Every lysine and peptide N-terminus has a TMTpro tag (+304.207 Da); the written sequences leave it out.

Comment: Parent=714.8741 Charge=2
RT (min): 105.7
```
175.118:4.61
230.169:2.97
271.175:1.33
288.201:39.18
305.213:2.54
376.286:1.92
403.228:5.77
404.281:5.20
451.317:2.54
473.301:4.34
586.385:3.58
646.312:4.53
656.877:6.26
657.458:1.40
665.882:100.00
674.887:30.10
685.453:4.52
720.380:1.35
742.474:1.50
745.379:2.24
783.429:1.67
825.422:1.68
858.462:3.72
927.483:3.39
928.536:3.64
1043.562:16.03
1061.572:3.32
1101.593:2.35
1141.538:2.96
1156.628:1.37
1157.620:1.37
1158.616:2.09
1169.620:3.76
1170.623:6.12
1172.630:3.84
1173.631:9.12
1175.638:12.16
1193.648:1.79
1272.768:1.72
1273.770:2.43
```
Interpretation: VS[Phospho]LVGADDLR - 0.99
Mods: phosphorylation on S2
Molecular formula: C52[13C]7H103N14[15N]2O22P
Theoretical neutral mass: 1427.7346 Da
Bond coverage: 7 of 9
Precursor neutral mass: 1427.734 Da
Fragment ions:
- 175.118: y1
- 288.201: y2
- 403.228: y3
- 646.312: y6
- 745.379: y7
- 858.462: y8
- 404.281: b1
- 783.429: b4
- 1141.538: b8
- 271.175: y2-NH3
- 927.483: y9-H3PO4
- 473.301: b2-H3PO4
- 586.385: b3-H3PO4
- 685.453: b4-H3PO4
- 742.474: b5-H3PO4
- 928.536: b7-H3PO4
- 1043.562: b8-H3PO4
- 376.286: a1
- 665.882: prec-H3PO4++
- 305.213: tag ion

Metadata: The sample: fraction: 5. Proteolysis: trypsin. MS2 fragmentation method: HCD.